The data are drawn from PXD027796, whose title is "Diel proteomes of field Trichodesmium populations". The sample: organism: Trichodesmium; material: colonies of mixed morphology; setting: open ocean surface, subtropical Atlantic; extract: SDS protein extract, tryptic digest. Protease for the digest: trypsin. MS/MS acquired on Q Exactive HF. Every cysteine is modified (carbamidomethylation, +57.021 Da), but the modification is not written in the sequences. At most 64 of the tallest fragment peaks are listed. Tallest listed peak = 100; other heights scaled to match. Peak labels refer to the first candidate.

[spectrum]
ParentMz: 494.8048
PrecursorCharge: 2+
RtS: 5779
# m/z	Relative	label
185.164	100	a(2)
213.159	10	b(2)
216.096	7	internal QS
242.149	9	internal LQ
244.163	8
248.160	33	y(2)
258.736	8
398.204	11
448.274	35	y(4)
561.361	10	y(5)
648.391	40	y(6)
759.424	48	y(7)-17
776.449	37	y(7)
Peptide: VLQSLSLTK (firm)
Theoretical neutral mass: 987.5964 Da; Error: -1.4 ppm; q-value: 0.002; Observed mass: 987.595 Da; Order not fixed by the main ion series: V1-L2, S6-L7, T8-K9